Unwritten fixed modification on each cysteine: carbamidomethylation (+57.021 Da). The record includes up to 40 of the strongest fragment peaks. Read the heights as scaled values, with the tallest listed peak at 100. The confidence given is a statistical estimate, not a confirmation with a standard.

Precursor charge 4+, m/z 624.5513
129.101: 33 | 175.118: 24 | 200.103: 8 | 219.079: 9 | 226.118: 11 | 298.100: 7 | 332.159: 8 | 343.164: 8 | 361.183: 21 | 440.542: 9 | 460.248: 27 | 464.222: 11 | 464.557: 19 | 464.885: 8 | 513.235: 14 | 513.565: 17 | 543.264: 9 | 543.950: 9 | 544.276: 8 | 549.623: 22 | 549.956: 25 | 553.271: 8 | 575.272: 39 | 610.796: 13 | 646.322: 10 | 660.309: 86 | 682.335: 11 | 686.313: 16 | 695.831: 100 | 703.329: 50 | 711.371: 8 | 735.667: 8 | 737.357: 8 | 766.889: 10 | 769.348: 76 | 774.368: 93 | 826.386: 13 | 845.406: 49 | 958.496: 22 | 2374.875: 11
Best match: VKADRDESSPYAAM[Oxidation]LAAQDVADR
Match confidence: near certain, 98%
Elemental formula: C103H167N31O39S
Theoretical neutral mass: 2494.1758 Da
Precursor error: +0.1 ppm
Cleavages seen: 11 of 22
Organism: Caenorhabditis elegans
Measured neutral mass: 2494.176 Da
Labelled peaks:
| m/z | ion |
|---|---|
| 175.118 | y1 +R |
| 361.183 | y3 +AD |
| 460.248 | y4 +V |
| 575.272 | y5 +D |
| 703.329 | y6 +Q |
| 774.368 | y7 +A |
| 845.406 | y8 +A |
| 958.496 | y9 +L |
| 553.271 | y10 2+ +M[Oxidation] |
| 543.264 | b10 2+ |
| 660.309 | b12 2+ +YA |
| 440.542 | b12 3+ |
| 695.831 | b13 2+ +A |
| 464.222 | b13 3+ |
| 769.348 | b14 2+ +M[Oxidation] |
| 513.235 | b14 3+ |
| 686.313 | y6-NH3 |
| 343.164 | y6-H2O 2+ |
| 200.103 | internal AQ |
| 219.079 | internal AM[Oxidation] |
| 332.159 | internal PYA |
| 513.565 | b14 3+ isotope |

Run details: Species sampled: Caenorhabditis elegans. Protease: trypsin. The peptide ions were fragmented by HCD; the mass spectrometer was Orbitrap Exploris 480.